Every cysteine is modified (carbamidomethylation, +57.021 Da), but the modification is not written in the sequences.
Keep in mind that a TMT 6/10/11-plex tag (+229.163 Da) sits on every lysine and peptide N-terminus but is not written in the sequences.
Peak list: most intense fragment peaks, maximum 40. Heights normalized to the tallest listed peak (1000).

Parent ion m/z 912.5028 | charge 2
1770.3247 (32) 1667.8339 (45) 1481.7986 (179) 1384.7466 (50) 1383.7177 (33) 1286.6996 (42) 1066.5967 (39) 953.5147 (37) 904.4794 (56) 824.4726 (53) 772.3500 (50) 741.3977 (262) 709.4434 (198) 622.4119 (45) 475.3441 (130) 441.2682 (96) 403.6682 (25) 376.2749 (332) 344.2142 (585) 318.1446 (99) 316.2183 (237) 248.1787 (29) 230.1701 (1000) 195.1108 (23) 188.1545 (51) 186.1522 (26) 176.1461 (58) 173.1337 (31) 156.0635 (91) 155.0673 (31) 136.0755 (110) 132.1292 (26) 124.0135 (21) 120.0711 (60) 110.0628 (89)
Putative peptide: NPPGYLEDSFVK, confident
Modifications: only the fixed ones | Formula: C79[13C]8H132N16[15N]2O24 | Cleavages seen: 9 of 11 | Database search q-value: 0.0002 | Organism: Homo sapiens
Ions assigned: y1 +K (376.2749), y2 +V (475.3441), y3 +F (622.4119), y4 +S (709.4434), y5 +D (824.4726), y6 +E (953.5147), y7 +L (1066.5967), b1 +N (344.2142), b2 +P (441.2682), a1 (316.2183), internal PP (195.1108), internal PGY (318.1446), imm. Y (136.0755), tag ion (230.1701)

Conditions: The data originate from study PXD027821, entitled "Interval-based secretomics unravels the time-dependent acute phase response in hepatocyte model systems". Species sampled: Homo sapiens. The study measures time-resolved protein secretion of the hepatocyte cell lines HepG2 and HepaRG after acute-phase stimulation with IL1b or IL6, using short serum-free collection windows over several days. It also tests ADAM and matrix metalloprotease inhibitors, such as TAPI-0, for their effect on cell surface shedding. Samples were multiplexed with TMT labels. Recorded for this sample: material: secretome (cell culture supernatant). The proteins underwent trypsin digestion. Acquisition was done on Q Exactive.